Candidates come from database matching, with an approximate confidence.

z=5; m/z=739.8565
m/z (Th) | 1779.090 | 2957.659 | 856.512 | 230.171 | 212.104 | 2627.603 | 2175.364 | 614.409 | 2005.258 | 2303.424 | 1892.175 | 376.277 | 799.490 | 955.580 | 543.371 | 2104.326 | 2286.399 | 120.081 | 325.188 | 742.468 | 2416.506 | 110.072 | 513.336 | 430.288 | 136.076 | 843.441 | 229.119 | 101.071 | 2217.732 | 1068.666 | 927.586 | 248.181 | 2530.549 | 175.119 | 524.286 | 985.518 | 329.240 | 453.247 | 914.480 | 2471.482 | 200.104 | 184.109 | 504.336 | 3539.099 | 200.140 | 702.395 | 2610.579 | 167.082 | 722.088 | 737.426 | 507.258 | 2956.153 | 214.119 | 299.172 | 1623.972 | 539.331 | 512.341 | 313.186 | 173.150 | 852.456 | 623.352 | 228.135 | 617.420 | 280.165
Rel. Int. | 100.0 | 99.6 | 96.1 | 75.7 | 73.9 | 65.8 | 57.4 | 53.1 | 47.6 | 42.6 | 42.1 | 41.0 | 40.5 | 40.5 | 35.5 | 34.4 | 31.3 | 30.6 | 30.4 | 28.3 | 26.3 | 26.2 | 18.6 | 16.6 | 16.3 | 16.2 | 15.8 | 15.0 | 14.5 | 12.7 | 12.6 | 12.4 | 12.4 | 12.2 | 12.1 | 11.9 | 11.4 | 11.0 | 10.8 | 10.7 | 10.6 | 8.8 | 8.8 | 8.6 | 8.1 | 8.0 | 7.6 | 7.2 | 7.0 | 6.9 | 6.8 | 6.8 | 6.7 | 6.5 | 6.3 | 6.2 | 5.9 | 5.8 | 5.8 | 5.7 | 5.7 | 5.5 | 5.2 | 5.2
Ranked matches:
- [+229.1629]-VTIAQGGVLPNIQAVLLPK[+229.1629]K[+229.1629]TESHHK[+229.1629]	confident
Modifications: a TMT 6/10/11-plex tag on the N-terminus, a TMT 6/10/11-plex tag on K19, a TMT 6/10/11-plex tag on K20 and a TMT 6/10/11-plex tag on K26
Calculated mass: 3694.2433 Da
Share of listed intensity explained: 77%
Bonds covered: 20 of 25
Stretches of unproven order: P18-E22, S23-H24
Fragment matches: [(1779.090, "y(9)"), (856.512, "b(7)"), (230.171, "tag ion"), (212.104, "int PN"), (2627.603, "y(17)"), (2175.364, "y(13)"), (614.409, "b(4)"), (2005.258, "y(11)"), (2303.424, "y(14)"), (1892.175, "y(10)"), (376.277, "y(1)"), (799.490, "b(6)"), (955.580, "b(8)"), (543.371, "b(3)"), (2104.326, "y(12)"), (2286.399, "y(14)-NH3"), (325.188, "int LPN"), (742.468, "b(5)"), (2416.506, "y(15)"), (110.072, "immonium H"), (513.336, "y(2)"), (430.288, "b(2)"), (101.071, "immonium Q"), (1068.666, "b(9)"), (927.586, "a(8)"), (2530.549, "y(16)"), (524.286, "int PNIQA"), (329.240, "b(1)"), (453.247, "int PNIQ"), (200.104, "int AQ"), (184.109, "int PN-CO"), (200.140, "int NI-CO"), (2610.579, "y(17)-NH3"), (737.426, "y(4)"), (214.119, "int GGV"), (299.172, "int QAV"), (313.186, "int IAQ"), (623.352, "int PNIQAV"), (228.135, "int NI")]

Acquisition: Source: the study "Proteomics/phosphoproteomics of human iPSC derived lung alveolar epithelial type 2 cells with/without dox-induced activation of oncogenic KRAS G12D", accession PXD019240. Species of origin: Homo sapiens. Sample details: strain: iPSC line with NKX2-1 GFP and SFTPC tdTomato reporters; material: iPSC-derived alveolar epithelial type 2 cells; genotype: doxycycline-inducible KRAS G12D in AAVS1; extract: whole proteome; tmt mix: doxycycline vs vehicle. Cleaved with trypsin. Mass spectrometer used: Q Exactive HF-X. Fragment peaks have been charge-reduced to 1+ wherever their charge could be determined.